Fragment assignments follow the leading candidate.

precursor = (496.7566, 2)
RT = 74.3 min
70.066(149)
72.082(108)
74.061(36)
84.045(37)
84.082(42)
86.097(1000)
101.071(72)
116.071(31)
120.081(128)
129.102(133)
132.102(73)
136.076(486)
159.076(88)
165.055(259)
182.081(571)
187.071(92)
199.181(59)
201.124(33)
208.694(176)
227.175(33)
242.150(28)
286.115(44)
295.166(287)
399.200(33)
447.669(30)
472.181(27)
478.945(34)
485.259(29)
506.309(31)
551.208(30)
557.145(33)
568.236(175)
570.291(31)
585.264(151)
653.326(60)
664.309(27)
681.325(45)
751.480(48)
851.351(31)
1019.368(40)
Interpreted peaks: 84.05 -> immonium E-H2O; 86.10 -> immonium L/I; 136.08 -> immonium Y; 159.08 -> a2; 182.08 -> y1; 187.07 -> b2; 199.18 -> int II-CO; 227.18 -> int II; 286.12 -> int NGN; 295.17 -> y2; 399.20 -> int NGNI; 472.18 -> b5; 568.24 -> b6-NH3; 585.26 -> b6; 681.33 -> b7-NH3
Best candidate: GENGNIILY - high, 99%
Modifications: none
Chemical formula: C44H69N11O15
Precursor error: +1.2 ppm
Matched intensity: 65%
Taxon: Homo sapiens
Neutral mass: 991.499 Da

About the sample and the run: Organism: Homo sapiens. Experimental condition: material: ovarian tumor tissue; clinical group: high-grade serous ovarian carcinoma; extract: MHC class I immunoprecipitated peptides (W6/32). These are peptides measured without any protease digest. Spectra from Q Exactive HF.